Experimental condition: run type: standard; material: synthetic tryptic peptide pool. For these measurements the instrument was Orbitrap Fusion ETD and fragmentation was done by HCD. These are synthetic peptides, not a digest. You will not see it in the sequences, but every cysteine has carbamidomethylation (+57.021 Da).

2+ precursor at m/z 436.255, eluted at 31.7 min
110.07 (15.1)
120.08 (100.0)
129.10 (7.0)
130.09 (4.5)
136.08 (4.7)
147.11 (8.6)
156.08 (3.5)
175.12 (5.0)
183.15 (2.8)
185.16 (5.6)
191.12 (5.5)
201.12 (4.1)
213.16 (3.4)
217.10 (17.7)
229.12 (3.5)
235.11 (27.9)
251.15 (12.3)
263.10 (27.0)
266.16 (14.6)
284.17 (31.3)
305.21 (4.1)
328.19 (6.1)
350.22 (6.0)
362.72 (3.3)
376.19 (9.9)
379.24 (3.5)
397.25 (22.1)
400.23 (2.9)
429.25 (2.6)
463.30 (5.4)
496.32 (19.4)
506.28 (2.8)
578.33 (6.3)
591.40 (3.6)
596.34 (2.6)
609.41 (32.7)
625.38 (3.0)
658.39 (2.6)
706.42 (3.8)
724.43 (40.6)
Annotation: 147.11 -> y1 | 284.17 -> y2 | 397.25 -> y3 | 496.32 -> y4 | 609.41 -> y5 | 305.21 -> y5(2+) | 724.43 -> y6 | 362.72 -> y6(2+) | 263.10 -> b2 | 376.19 -> b3 | 129.10 -> y1-18 | 130.09 -> y1-17 | 266.16 -> y2-18 | 379.24 -> y3-18 | 706.42 -> y6-18 | 235.11 -> a2 | 185.16 -> internal LV-28 | 201.12 -> internal DL-28 | 213.16 -> internal LV | 229.12 -> internal DL | 251.15 -> internal LH | 328.19 -> internal DLV | 350.22 -> internal VLH | 463.30 -> internal LVLH | 110.07 -> imm. H | 120.08 -> imm. F
Peptide: FDLVLHK (99%)
PTMs: none; Monoisotopic mass: 870.4963 Da; Explained intensity: 87%; Measured neutral mass: 870.495 Da